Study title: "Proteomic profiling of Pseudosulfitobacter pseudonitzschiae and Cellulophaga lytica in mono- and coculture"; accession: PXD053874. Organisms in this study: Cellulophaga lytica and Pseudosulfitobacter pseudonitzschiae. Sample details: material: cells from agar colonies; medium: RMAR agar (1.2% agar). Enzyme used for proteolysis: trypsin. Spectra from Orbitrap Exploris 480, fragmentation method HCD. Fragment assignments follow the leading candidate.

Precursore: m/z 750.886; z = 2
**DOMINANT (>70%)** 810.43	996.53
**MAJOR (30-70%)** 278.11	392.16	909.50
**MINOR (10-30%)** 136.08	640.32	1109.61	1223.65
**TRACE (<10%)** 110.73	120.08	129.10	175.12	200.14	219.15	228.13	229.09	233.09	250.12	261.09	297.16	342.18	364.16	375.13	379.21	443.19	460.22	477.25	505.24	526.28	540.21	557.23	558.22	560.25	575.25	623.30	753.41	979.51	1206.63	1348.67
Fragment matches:
120.08 Imm-F
136.08 Imm-Y
175.12 y1
200.14 internal NL-CO
228.13 internal NL
229.09 internal NN
250.12 a2
261.09 b2-NH3
278.11 b2
342.18 internal NNL
364.16 a3
375.13 b3-NH3
379.21 y3
392.16 b3
477.25 a4
505.24 b4
526.28 y4
575.25 b5-NH3
623.30 y5-NH3
640.32 y5
753.41 y6
810.43 y7
909.50 y8
979.51 y9-NH3
996.53 y9
1109.61 y10
1206.63 y11-NH3
1223.65 y11
ID: YNNLSVGINFGFR
Certainty: near certain
PTMs: none
Molecular formula: C69H101N19O19
Intensity explained: 90%
Cleavages seen: 10 of 12
Observed mass: 1499.757 Da
Residues the ladder does not order: Y1-N2, G11-F12